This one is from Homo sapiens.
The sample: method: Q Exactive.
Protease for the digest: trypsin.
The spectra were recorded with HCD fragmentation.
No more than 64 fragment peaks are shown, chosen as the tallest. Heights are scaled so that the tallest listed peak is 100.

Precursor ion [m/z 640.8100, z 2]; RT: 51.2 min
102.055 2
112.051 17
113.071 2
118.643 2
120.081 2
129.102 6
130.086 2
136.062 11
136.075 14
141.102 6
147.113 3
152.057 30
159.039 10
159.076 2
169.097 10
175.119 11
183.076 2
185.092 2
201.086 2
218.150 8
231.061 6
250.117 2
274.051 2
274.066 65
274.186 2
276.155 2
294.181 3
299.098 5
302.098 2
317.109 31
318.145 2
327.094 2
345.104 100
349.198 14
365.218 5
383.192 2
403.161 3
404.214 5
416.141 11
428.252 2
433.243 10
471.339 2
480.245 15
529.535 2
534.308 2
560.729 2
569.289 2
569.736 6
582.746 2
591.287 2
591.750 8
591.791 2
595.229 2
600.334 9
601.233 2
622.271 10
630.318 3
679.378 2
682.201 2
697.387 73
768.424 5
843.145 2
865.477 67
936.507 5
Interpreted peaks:
mz,ion
147.113,y(1) +K
218.150,y(2) +A
404.214,y(4) +AD
600.334,y(6) +PV
697.387,y(7) +P
349.198,y(7)++
768.424,y(8) +A
865.477,y(9) +P
433.243,y(9)++
936.507,y(10) +A
159.039,b(1) +[Carbamyl]-D
274.066,b(2) +D
345.104,b(3) +A
416.141,b(4) +A
129.102,y(1)-H2O
130.086,y(1)-NH3
679.378,y(7)-H2O
327.094,b(3)-H2O
317.109,a(3)
141.102,int. AP-CO
169.097,int. AP
294.181,int. PPV
365.218,int. APPV
383.192,int. PVAD
480.245,int. PPVAD
ID: [Carbamyl]-DDAAPAPPVADAK - 0.99
Elemental formula: C54H85N15O21 | Monoisotopic mass: 1279.6044 Da | Mass error: +0.8 ppm | Intensity explained: 73% | From protein: A-kinase anchor protein 1, mitochondrial (AKAP1, Q92667) | Protein positions: 282-294